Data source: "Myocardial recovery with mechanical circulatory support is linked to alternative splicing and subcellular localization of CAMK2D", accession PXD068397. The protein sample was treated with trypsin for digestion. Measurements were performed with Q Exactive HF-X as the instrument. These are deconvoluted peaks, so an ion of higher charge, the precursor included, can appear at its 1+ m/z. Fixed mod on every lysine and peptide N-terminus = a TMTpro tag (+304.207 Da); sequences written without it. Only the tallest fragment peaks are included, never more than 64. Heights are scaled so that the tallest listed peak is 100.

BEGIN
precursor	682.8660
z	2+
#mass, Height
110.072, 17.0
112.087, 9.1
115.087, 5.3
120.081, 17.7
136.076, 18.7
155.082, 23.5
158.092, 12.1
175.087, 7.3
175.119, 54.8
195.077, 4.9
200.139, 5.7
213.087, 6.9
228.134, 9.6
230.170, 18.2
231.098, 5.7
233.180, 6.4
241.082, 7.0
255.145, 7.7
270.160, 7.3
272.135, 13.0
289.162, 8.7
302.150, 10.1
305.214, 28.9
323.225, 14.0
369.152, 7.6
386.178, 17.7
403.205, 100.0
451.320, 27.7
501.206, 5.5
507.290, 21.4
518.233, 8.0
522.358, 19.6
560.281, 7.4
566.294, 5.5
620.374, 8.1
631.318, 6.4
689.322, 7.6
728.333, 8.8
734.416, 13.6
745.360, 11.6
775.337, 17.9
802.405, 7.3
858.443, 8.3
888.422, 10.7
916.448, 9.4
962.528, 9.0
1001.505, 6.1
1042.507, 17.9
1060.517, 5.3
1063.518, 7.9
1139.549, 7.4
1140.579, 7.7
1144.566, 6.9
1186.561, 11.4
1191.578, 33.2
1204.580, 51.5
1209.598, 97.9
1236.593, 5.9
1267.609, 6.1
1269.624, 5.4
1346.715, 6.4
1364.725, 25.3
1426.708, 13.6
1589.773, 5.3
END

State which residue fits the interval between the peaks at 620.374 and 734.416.
The separation is 114.042, consistent with asparagine (N) at residue mass 114.043.

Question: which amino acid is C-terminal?
R, that is, arginine.

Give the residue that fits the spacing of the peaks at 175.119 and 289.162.
With a residue mass of 114.043, asparagine (N) matches the gap of 114.043.

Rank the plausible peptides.
W[+15.9949]INLDNNR - 90%

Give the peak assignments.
{"175.119": "y1", "289.162": "y2", "403.205": "y3", "518.233": "y4", "631.318": "y5", "745.360": "y6", "858.443": "y7", "507.290": "b1", "620.374": "b2", "734.416": "b3", "962.528": "b5", "158.092": "y1-NH3", "272.135": "y2-NH3", "386.178": "y3-NH3", "501.206": "y4-NH3", "728.333": "y6-NH3", "1364.725": "p", "112.087": "immonium R-NH3", "305.214": "intact tag"}

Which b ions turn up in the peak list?
b1, b2, b3 and b5.

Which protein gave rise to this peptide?
Prolargin (PRELP, P51888), residues 130 to 137.

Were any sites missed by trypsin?
Count: 0.

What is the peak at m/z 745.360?
The ion y6 gives the peak at m/z 745.360; it corresponds to the last 6 residues (NLDNNR), charge 1+.